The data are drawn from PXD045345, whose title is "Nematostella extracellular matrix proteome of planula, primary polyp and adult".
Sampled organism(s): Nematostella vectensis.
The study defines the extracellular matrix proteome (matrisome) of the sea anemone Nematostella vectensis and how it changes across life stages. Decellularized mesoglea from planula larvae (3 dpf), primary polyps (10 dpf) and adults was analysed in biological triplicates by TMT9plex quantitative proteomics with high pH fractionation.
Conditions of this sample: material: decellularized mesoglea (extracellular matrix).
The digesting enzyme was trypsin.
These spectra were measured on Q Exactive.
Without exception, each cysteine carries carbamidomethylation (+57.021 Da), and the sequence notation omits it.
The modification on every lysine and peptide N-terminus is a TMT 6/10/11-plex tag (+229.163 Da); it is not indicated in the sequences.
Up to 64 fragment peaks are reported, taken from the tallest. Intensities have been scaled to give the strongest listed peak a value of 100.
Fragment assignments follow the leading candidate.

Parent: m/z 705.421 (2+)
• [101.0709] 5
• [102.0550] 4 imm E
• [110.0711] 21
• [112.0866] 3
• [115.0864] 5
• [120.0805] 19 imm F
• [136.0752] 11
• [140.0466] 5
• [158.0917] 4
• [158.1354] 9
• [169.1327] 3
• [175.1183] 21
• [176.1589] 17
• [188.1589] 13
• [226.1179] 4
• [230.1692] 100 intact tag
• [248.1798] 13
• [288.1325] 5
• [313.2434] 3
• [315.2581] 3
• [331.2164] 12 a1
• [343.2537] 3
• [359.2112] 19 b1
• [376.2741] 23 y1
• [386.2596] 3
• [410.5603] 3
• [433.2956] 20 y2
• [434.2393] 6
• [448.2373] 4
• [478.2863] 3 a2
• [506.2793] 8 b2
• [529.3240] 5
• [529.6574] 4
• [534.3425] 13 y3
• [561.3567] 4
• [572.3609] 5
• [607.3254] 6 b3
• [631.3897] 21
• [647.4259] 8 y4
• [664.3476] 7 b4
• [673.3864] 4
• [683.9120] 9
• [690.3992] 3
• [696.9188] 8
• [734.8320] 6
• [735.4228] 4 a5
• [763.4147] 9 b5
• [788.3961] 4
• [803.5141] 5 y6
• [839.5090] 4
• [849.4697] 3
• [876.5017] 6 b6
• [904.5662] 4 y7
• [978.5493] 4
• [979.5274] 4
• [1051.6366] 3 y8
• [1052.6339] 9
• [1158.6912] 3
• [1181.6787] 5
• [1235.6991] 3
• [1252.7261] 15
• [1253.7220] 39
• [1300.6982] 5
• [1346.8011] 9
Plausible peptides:
#1 EFTGVLTGK 99%
Molecular formula: C59[13C]8H110N12[15N]2O18; Intensity explained: 44%; Cleavages seen: 8 of 8; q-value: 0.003; Observed mass: 1408.827 Da; Specificity: one end was not made by the enzyme; Order taken from the database: none